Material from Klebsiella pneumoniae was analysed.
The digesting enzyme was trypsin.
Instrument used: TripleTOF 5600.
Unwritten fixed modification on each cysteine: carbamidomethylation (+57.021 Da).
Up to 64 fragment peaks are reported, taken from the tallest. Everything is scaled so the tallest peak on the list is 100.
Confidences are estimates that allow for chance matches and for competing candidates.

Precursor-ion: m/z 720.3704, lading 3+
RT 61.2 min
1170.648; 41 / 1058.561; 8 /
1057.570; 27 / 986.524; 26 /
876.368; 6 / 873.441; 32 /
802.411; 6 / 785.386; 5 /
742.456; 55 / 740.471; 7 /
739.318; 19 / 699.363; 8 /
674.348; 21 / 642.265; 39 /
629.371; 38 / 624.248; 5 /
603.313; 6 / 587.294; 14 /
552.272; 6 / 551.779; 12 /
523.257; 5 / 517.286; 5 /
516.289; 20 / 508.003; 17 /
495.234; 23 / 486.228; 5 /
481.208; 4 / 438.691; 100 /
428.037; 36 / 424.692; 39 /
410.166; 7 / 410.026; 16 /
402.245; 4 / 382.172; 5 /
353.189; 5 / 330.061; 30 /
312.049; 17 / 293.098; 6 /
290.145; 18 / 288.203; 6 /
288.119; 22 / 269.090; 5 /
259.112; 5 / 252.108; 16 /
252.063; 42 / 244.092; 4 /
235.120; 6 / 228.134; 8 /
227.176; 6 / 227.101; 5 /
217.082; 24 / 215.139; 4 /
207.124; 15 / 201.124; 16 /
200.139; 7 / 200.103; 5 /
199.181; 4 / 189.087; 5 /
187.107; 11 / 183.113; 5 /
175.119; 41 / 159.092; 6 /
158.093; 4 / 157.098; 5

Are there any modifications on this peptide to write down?
No modification to report.

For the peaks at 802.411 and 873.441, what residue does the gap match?
Gap 71.030: alanine (A), residue mass 71.037.

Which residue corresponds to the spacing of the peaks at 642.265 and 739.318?
They sit 97.053 apart, and that matches proline (P) (residue mass 97.053).

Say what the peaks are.
158.09 y1-NH3, 175.12 y1, 199.18 int IL-CO, 200.10 int AQ, 207.12 int PH-CO, 227.10 int EP, 227.18 int IL, 235.12 int PH, 244.09 int NE, 252.11 b2, 290.15 y2, 438.69 b7++, 486.23 b8-H2O++, 495.23 b8++, 551.78 b9++, 587.29 b10++, 603.31 y5, 624.25 b5-H2O, 642.27 b5, 674.35 y6, 739.32 b6, 785.39 y7-NH3, 802.41 y7, 873.44 y8, 876.37 b7, 986.52 y9, 1057.57 y10, 1170.65 y11

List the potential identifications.
HNFNEPHILAIAQAIAEDR
Chance of being right: 0.99